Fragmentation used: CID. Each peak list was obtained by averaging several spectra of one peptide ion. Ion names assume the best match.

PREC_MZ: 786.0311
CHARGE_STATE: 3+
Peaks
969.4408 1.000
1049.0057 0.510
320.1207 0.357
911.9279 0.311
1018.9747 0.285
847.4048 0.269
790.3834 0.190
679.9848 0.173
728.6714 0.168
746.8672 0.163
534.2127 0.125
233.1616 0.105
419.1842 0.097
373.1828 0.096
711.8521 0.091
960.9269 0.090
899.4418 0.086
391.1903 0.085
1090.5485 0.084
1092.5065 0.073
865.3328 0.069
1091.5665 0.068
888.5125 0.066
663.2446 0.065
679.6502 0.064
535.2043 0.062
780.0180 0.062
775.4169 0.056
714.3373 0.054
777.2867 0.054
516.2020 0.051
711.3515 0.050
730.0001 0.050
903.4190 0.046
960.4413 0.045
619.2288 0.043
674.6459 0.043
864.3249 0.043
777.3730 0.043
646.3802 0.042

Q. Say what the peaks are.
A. 646.3802 -> y5; 775.4169 -> y6 +E; 888.5125 -> y7 +I; 1090.5485 -> y9 +SD; 711.3515 -> y12++ +TTE; 746.8672 -> y13++ +A; 790.3834 -> y14++ +S; 847.4048 -> y15++ +N; 911.9279 -> y16++ +E; 969.4408 -> y17++ +D; 1018.9747 -> y18++ +V; 679.6502 -> y18+++; 1092.5065 -> y19++ +F; 728.6714 -> y19+++; 320.1207 -> b3 +GDF; 419.1842 -> b4 +V; 534.2127 -> b5 +D; 663.2446 -> b6 +E; 777.2867 -> b7 +N; 864.3249 -> b8 +S; 903.4190 -> y16-NH3++; 960.4413 -> y17-H2O++; 960.9269 -> y17-NH3++; 516.2020 -> b5-H2O; 391.1903 -> a4; 780.0180 -> prec-H2O+++; 1091.5665 -> y9 isotope

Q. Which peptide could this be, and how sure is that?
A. GDFVDENSATTESDIEETLKR
ID confidence: very high